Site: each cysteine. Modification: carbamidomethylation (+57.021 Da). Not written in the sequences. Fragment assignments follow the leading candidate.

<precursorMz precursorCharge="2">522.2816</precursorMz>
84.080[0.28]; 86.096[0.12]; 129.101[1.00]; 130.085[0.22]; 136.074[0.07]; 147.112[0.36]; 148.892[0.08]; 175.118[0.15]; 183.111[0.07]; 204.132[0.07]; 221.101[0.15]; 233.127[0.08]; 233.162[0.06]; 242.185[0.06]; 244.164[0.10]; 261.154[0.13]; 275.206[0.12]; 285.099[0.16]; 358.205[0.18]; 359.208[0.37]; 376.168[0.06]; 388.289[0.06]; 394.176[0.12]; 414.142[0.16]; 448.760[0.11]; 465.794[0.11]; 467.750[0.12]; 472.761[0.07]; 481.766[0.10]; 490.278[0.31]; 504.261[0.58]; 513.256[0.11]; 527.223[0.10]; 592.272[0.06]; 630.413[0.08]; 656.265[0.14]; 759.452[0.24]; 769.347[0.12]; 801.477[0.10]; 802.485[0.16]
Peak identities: 147.112 is y1, 275.206 is y2, 388.289 is y3, 630.413 is y5, 759.452 is y6, 448.760 is y7++, 285.099 is b2, 414.142 is b3, 527.223 is b4, 656.265 is b5, 769.347 is b6, 129.101 is y1-H2O, 130.085 is y1-NH3, 221.101 is b2-CH4SO, 592.272 is b5-CH4SO, 376.168 is b6-H2O++, 490.278 is prec-CH4SO++, 84.080 is Imm-K-NH3, 86.096 is Imm-L/I
Possible peptides:
1. M[+15.9949]HEIELKK (0.99)
Molecular formula: C45H78N12O14S
Calculated monoisotopic mass: 1042.5481 Da
Error: +0.5 ppm
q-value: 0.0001
Source protein: GYF domain-containing protein (KIW84_076767, A0A9D4VXE0)
Protein positions: 175-182
Observed mass: 1042.549 Da

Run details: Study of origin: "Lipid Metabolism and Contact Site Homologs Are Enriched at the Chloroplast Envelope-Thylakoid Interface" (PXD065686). The sample was obtained from Lathyrus oleraceus. Sample details: material: chloroplast membrane fraction; extract: sucrose gradient membrane fraction, in-gel tryptic digest. Peptides were generated by digestion with trypsin. The spectra were recorded on Orbitrap Eclipse.